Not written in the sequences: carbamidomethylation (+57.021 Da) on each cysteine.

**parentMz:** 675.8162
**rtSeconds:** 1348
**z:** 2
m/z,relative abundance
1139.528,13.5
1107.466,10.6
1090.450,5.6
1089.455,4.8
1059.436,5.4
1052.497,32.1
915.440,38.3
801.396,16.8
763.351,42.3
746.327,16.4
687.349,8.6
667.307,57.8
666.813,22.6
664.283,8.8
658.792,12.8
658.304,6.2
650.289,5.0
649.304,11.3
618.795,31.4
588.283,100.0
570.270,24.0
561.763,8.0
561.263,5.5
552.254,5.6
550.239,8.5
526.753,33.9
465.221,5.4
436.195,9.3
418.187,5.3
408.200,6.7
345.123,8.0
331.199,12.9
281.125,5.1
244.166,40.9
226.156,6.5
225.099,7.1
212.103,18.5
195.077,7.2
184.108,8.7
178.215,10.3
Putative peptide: NPSHNNVPCSPK
Assignment confidence: 99%
Also possible: none close
Mods: only the fixed ones
Elemental formula: C55H87N19O19S
Mass error: +2.4 ppm
Intensity explained: 92%
Backbone bonds with an ion: 9 of 11
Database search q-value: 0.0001
Measured neutral mass: 1349.618 Da
Peak annotations: 588.283 (y5) | 667.307 (precursor-NH3++) | 763.351 (b7) | 244.166 (y2) | 915.440 (y8) | 526.753 (y9++) | 1052.497 (y9) | 618.795 (y11++) | 570.270 (y10++) | 666.813 (precursor-H2O++) | 212.103 (b2) | 801.396 (y7) | 746.327 (b7-NH3) | 1139.528 (y10) | 331.199 (y3) | 649.304 (int. PSHNNV) | 1107.466 (b10) | 436.195 (b4) | 664.283 (b6) | 184.108 (a2) | 687.349 (y6) | 550.239 (b5) | 345.123 (int. PCS) | 195.077 (b2-NH3) | 225.099 (int. SH) | 408.200 (a4) | 226.156 (y2-H2O) | 1090.450 (b10-NH3) | 561.263 (y10-H2O++) | 465.221 (int. HNNV) | 418.187 (b4-H2O) | 281.125 (b3-H2O) | 1089.455 (b10-H2O)

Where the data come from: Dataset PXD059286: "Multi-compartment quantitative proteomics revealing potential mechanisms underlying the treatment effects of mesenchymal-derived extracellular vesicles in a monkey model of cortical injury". organism=Macaca mulatta. Enzymatic digestion was performed using trypsin. Instrument: Orbitrap Fusion Lumos (fragmentation by HCD).